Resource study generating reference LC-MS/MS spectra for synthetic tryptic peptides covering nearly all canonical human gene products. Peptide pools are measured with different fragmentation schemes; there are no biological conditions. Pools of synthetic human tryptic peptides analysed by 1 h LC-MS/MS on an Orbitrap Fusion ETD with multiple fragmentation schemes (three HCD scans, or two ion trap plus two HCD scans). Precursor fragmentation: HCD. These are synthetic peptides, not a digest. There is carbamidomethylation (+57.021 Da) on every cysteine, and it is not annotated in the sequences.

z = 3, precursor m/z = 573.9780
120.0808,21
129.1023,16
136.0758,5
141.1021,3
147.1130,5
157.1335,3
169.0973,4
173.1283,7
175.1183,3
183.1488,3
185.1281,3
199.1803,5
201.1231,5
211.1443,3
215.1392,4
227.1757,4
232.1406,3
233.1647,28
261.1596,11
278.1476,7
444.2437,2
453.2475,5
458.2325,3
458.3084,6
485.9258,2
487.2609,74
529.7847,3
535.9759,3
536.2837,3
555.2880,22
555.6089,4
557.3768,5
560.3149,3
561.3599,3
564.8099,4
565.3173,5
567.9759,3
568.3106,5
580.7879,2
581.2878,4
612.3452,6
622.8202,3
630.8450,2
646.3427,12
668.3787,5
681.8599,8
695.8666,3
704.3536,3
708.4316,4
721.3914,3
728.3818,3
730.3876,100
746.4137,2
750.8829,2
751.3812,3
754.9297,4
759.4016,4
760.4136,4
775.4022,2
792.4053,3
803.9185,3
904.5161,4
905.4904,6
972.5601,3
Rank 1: LFPAYGFGAKLPPEGR, 0.99
Modified residues: none
Matched intensity: 67%
Backbone bonds with an ion: 10 of 15
Order not shown by the fragments: G6-K10, P13-E14
Peak labels:
120.0808,21 <imm. F>
129.1023,16 <?>
136.0758,5 <imm. Y>
141.1021,3 <PA-CO internal>
147.1130,5 <?>
157.1335,3 <?>
169.0973,4 <PA internal>
173.1283,7 <?>
175.1183,3 <y1>
183.1488,3 <LP-CO internal>
185.1281,3 <?>
199.1803,5 <?>
201.1231,5 <?>
211.1443,3 <LP internal>
215.1392,4 <?>
227.1757,4 <?>
232.1406,3 <y2>
233.1647,28 <a2>
261.1596,11 <b2>
278.1476,7 <y5(2+)>
444.2437,2 <?>
453.2475,5 <?>
458.2325,3 <y4>
458.3084,6 <?>
485.9258,2 <?>
487.2609,74 <y14(3+)>
529.7847,3 <?>
535.9759,3 <?>
536.2837,3 <y15(3+)>
555.2880,22 <y5>
555.6089,4 <?>
557.3768,5 <?>
560.3149,3 <?>
561.3599,3 <?>
564.8099,4 <y11(2+)>
565.3173,5 <?>
567.9759,3 <precursor-H2O(3+)>
568.3106,5 <precursor-H2O(3+)+i>
580.7879,2 <?>
581.2878,4 <?>
612.3452,6 <?>
622.8202,3 <?>
630.8450,2 <?>
646.3427,12 <y12(2+)>
668.3787,5 <y6>
681.8599,8 <y13(2+)>
695.8666,3 <?>
704.3536,3 <?>
708.4316,4 <?>
721.3914,3 <y14-H2O(2+)>
728.3818,3 <?>
730.3876,100 <y14(2+)>
746.4137,2 <?>
750.8829,2 <?>
751.3812,3 <?>
754.9297,4 <?>
759.4016,4 <?>
760.4136,4 <?>
775.4022,2 <?>
792.4053,3 <?>
803.9185,3 <y15(2+)>
904.5161,4 <?>
905.4904,6 <?>
972.5601,3 <?>